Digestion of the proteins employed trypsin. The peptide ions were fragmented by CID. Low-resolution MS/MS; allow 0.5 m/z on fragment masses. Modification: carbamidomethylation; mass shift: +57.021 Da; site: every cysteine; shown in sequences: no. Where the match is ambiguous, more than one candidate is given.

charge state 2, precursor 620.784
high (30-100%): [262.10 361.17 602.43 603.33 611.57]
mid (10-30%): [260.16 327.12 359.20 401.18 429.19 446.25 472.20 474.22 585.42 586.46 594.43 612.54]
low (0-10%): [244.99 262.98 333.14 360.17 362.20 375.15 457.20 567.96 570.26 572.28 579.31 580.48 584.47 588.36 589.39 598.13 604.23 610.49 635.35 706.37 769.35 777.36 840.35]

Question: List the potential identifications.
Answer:
1. TSMGSAAYAPER (99%)

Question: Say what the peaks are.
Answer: 401.18 y3; 472.20 y4; 635.35 y5; 706.37 y6; 777.36 y7; 570.26 y11++; 769.35 b8; 840.35 b9; 359.20 b4-H2O; 446.25 b5-H2O; 588.36 b7-H2O; 611.57 parent-H2O++

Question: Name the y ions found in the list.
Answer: y3, y4, y5, y6, y7 and y11.

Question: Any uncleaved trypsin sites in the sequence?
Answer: Missed cleavages: none.

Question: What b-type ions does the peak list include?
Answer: b8 and b9.